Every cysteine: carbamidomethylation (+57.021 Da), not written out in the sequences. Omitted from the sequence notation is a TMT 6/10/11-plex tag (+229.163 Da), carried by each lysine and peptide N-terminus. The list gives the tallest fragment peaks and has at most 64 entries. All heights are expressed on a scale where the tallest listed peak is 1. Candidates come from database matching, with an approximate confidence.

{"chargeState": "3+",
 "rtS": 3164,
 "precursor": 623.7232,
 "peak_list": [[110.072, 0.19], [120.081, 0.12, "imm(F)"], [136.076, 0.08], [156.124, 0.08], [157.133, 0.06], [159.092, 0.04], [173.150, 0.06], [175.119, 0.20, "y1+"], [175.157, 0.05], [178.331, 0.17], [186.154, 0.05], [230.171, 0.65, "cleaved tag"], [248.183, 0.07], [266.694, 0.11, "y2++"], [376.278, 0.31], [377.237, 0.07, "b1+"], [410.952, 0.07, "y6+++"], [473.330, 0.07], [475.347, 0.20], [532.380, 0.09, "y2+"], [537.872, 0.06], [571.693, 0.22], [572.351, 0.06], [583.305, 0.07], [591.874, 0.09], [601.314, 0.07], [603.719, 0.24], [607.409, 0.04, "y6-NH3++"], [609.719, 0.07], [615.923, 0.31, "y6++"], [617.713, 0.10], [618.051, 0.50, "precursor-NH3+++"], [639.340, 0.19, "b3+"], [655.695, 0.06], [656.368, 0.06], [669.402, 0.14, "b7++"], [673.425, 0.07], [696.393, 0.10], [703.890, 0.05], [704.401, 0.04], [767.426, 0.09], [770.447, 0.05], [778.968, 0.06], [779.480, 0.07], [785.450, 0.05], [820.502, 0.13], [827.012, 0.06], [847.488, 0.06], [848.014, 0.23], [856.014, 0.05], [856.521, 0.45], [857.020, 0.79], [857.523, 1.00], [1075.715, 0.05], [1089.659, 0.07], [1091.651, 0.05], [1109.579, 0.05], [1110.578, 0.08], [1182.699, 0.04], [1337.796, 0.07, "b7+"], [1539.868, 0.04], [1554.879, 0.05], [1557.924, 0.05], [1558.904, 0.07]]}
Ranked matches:
* FFDKVIEKR (prob. 95%)
Mods: only the fixed ones
Elemental formula: C80[13C]12H148N17[15N]3O20
Explained intensity: 29%
Bonds covered: 4 of 8
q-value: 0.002
From protein: Rab-like protein 3 (RABL3, Q5HYI8)
Position in protein: 199-207
Precursor neutral mass: 1868.148 Da
Stretches of unproven order: F2-D3, K4-E7

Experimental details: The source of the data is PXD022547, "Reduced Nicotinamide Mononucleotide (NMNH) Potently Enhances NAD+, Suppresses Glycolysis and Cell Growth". The sample material stems from Homo sapiens. Proteins extracted in 8 M urea, reduced, alkylated, trypsin digested 14 h, TMT sixplex labelled, pooled, desalted, HPLC fractionated; nano-LC-MS/MS on Orbitrap Fusion Lumos in data-dependent acquisition. Sample conditions: material: cultured cells. The proteins had been digested by trypsin. Run on Orbitrap Fusion Lumos, fragmented with HCD.